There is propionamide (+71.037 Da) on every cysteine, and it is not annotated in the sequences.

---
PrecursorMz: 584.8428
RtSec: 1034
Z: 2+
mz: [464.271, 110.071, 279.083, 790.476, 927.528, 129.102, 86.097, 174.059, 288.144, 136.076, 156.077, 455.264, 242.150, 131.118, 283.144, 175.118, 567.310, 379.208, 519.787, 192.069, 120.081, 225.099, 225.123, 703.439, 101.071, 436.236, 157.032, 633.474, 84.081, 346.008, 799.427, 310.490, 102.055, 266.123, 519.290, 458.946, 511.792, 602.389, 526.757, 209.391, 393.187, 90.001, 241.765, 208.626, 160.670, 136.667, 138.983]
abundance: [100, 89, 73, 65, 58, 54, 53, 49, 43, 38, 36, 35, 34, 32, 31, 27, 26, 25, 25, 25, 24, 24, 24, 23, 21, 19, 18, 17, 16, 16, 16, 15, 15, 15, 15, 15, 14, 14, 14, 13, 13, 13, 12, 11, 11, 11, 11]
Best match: LQHSTSVLRK
Confidence: near certain
Modified residues: none | Elemental formula: C50H89N17O15 | Monoisotopic mass: 1167.6724 Da | Precursor mass error: -1.2 ppm | Share of listed intensity explained: 52% | Bonds covered: 5 of 9 | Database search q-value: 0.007 | Organism: Mus musculus | Observed mass: 1167.671 Da | Residues the ladder does not order: L1-Q2, S6-R9
What each peak is: 84.081 is imm(K-NH3), 86.097 is imm(L/I), 101.071 is imm(Q), 110.071 is imm(H), 129.102 is y1-H2O, 225.099 is HS internal, 225.123 is b2-NH3, 242.150 is b2, 266.123 is QH internal, 379.208 is b3, 455.264 is y8-H2O 2+, 464.271 is y8 2+, 511.792 is b9 2+, 519.290 is y9-H2O 2+, 519.787 is y9-NH3 2+, 602.389 is y5, 703.439 is y6, 790.476 is y7, 927.528 is y8

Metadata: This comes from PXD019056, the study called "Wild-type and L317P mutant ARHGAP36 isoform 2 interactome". The sample derives from Mus musculus. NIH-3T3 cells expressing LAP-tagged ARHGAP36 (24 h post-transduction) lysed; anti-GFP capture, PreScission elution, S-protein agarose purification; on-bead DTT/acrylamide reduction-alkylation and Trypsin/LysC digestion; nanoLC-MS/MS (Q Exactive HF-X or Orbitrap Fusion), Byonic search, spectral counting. Protease: trypsin.